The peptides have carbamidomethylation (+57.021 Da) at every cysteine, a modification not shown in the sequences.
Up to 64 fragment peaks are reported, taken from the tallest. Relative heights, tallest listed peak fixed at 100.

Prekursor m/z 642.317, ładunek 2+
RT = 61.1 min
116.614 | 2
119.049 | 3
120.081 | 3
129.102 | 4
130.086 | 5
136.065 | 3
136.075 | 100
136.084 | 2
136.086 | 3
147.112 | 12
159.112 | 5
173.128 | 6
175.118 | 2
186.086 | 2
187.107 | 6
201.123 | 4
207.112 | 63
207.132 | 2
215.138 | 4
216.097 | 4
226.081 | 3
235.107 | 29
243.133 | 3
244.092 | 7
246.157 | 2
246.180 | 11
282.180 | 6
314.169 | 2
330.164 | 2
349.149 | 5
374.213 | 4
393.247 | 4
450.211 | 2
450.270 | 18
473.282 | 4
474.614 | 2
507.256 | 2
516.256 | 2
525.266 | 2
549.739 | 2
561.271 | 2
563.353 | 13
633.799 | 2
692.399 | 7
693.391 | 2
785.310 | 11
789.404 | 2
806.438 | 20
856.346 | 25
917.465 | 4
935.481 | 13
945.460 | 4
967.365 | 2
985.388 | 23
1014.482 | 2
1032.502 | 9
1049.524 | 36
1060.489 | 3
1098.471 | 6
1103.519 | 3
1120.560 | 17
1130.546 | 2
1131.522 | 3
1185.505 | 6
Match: YANENELGFVK
Conf.: 99%
Matched intensity: 73%; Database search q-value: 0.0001
Matched peaks:
116.614 | 2 unassigned
119.049 | 3 unassigned
120.081 | 3 imm(F)
129.102 | 4 y1-H2O
130.086 | 5 y1-NH3
136.065 | 3 unassigned
136.075 | 100 imm(Y)
136.084 | 2 unassigned
136.086 | 3 unassigned
147.112 | 12 y1
159.112 | 5 unassigned
173.128 | 6 unassigned
175.118 | 2 unassigned
186.086 | 2 int. AN
187.107 | 6 unassigned
201.123 | 4 unassigned
207.112 | 63 a2
207.132 | 2 unassigned
215.138 | 4 int. EL-CO
216.097 | 4 int. NE-CO
226.081 | 3 int. NE-H2O
235.107 | 29 b2
243.133 | 3 int. EL
244.092 | 7 int. NE
246.157 | 2 unassigned
246.180 | 11 y2
282.180 | 6 y5^2
314.169 | 2 unassigned
330.164 | 2 unassigned
349.149 | 5 b3
374.213 | 4 unassigned
393.247 | 4 y3
450.211 | 2 unassigned
450.270 | 18 y4
473.282 | 4 unassigned
474.614 | 2 unassigned
507.256 | 2 unassigned
516.256 | 2 y9-H2O^2
525.266 | 2 y9^2
549.739 | 2 unassigned
561.271 | 2 unassigned
563.353 | 13 y5
633.799 | 2 precursor-NH3^2
692.399 | 7 y6
693.391 | 2 unassigned
785.310 | 11 unassigned
789.404 | 2 y7-NH3
806.438 | 20 y7
856.346 | 25 unassigned
917.465 | 4 y8-H2O
935.481 | 13 y8
945.460 | 4 unassigned
967.365 | 2 unassigned
985.388 | 23 unassigned
1014.482 | 2 unassigned
1032.502 | 9 y9-NH3
1049.524 | 36 y9
1060.489 | 3 unassigned
1098.471 | 6 unassigned
1103.519 | 3 unassigned
1120.560 | 17 y10
1130.546 | 2 unassigned
1131.522 | 3 unassigned
1185.505 | 6 unassigned

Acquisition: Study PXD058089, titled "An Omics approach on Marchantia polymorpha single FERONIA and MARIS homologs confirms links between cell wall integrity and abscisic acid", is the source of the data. The sample was obtained from Marchantia polymorpha. Sample details: run type: fraction series; material: thallus with rhizoids; pooled conditions: Tak-1, Tak-2, Mpfer-1, Mpmri-1; extract: strong cation exchange fractionation; fraction: SCX fraction 6. Cleavage enzyme: trypsin. Fragmentation was carried out by HCD, with Q Exactive Plus as the instrument.